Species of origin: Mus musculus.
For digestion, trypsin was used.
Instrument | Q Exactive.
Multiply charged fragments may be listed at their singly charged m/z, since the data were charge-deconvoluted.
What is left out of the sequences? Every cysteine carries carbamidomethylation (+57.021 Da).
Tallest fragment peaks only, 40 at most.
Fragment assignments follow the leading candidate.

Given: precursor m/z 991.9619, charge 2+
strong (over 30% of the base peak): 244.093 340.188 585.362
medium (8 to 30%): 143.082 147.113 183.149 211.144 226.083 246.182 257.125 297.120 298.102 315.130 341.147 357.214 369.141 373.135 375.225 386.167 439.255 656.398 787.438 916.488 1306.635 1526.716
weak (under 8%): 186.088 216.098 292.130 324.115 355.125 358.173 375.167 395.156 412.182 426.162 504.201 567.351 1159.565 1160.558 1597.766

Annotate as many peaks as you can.
147.113 y1 | 246.182 y2 | 375.225 y3 | 585.362 y5 | 656.398 y6 | 787.438 y7 | 916.488 y8 | 1159.565 y10 | 1306.635 y11 | 1526.716 y13 | 1597.766 y14 | 143.082 b2 | 257.125 b3 | 386.167 b4 | 357.214 y3-H2O | 567.351 y5-H2O | 369.141 b4-NH3 | 358.173 a4 | 183.149 int. PI-CO | 186.088 int. AN | 211.144 int. PI | 216.098 int. NE-CO | 226.083 int. NE-H2O | 244.093 int. NE | 292.130 int. AGY | 297.120 int. ANE-H2O | 315.130 int. ANE | 340.188 int. PIE | 355.125 int. NEE-H2O | 373.135 int. NEE | 439.255 int. PIEV | 1160.558 y10 isotope

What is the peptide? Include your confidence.
1. AANEAGYFNEEMAPIEVK: very strong

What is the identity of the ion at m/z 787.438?
m/z 787.438 represents y7, namely the last 7 residues (MAPIEVK), charge 1+.

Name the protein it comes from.
3-ketoacyl-CoA thiolase, mitochondrial (Acaa2, Q8BWT1), residues 192 to 209.